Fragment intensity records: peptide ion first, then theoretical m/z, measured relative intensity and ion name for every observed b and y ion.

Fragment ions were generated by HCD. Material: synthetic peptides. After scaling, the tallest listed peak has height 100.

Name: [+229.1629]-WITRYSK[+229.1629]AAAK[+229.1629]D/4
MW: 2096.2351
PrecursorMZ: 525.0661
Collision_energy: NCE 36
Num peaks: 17
393.7448 53 b_4²⁺
416.2495 41 b_1
437.9273 6 y_8³⁺
465.2834 12 b_7³⁺
488.9624 6 b_8³⁺
491.3027 35 y_2
512.6415 12 b_9³⁺
529.3336 65 b_2
531.3396 35 y_6²⁺
536.3205 6 b_10³⁺
561.3382 18 y_11³⁺
562.3398 65 y_3
574.8556 65 y_7²⁺
630.3813 18 b_3
633.3769 59 y_4
656.3873 100 y_8²⁺
704.4140 29 y_5

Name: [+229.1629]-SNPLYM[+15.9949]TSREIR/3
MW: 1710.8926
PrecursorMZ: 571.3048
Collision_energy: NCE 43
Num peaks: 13
175.1190 30 y_1
287.1770 4 y_4²⁺
288.2030 34 y_2
317.2022 10 b_1
330.6930 16 y_5²⁺
381.2169 4 y_6²⁺
417.2456 4 y_3
431.2452 100 b_2
528.2979 8 b_3
641.3820 17 b_4
648.3344 1 b_9²⁺
660.3787 1 y_5
804.4453 4 b_5

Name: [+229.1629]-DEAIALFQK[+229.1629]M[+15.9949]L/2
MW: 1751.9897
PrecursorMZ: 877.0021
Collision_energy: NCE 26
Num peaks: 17
345.1971 46 b_1
474.2397 47 b_2
545.2769 68 b_3
636.3952 24 y_3
658.3609 93 b_4
729.3980 67 b_5
737.9371 100 b_9²⁺
764.4538 20 y_4
811.4548 63 b_10²⁺
842.4821 77 b_6
911.5222 38 y_5
989.5505 24 b_7
1024.6062 20 y_6
1095.6433 44 y_7
1117.6091 14 b_8
1208.7274 15 y_8
1279.7645 8 y_9

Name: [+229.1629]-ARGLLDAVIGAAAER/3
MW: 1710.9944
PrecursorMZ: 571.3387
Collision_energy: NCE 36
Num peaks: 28
175.1190 20 y_1
229.1579 3 b_2²⁺
257.6686 2 b_3²⁺
304.1616 1 y_2
314.2106 2 b_4²⁺
344.1928 1 y_7²⁺
370.7527 4 b_5²⁺
375.1987 3 y_3
428.2661 100 b_6²⁺
446.2358 7 y_4
463.7847 35 b_7²⁺
513.3189 36 b_8²⁺
514.3299 2 b_3
517.2729 9 y_5
569.8609 14 b_9²⁺
574.2944 63 y_6
598.3716 19 b_10²⁺
633.8902 15 b_11²⁺
669.4088 9 b_12²⁺
687.3784 35 y_7
704.9273 3 b_13²⁺
769.4486 4 b_14²⁺
786.4468 7 y_8
855.5250 8 b_6
857.4839 21 y_9
926.5621 8 b_7
972.5109 3 y_10
1025.6305 8 b_8